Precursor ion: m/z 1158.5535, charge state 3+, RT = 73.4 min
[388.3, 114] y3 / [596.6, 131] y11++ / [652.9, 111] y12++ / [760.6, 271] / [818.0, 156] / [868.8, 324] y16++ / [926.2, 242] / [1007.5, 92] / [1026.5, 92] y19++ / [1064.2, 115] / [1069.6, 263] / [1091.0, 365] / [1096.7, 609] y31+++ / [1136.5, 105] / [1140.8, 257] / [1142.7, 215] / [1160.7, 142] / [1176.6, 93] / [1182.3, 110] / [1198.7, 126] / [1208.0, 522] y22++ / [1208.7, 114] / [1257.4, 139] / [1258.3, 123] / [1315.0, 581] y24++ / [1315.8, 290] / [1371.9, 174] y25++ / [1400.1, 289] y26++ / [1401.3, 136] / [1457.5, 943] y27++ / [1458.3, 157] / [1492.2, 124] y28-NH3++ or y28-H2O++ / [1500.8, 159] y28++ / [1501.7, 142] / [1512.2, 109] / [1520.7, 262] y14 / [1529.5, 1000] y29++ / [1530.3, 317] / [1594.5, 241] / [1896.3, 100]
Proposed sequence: SVTEGSNGIDVIYSSLDTDTN[Deamidated]ITSTQTAVDGRR
Confidence: 60%
Other possibilities: SVTEGSNGIDVIYSSLDTDTNITSTQ[Deamidated]TAVDGRR, probability 20%; SVTEGSN[Deamidated]GIDVIYSSLDTDTNITSTQTAVDGRR, probability 5%
The peaks do not settle the modification site.
From protein: Listeria/Bacterioides repeat-containing protein (SAMN02745229_03511, A0A1M6DFM6) | Position in protein: 1308-1340 | Organism: Butyrivibrio fibrisolvens | Observed mass: 3472.639 Da

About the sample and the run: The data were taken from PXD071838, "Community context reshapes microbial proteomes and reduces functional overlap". Proteolytic enzyme: trypsin. The experiment used CID for fragmentation. Fragment tolerance: 0.5 m/z.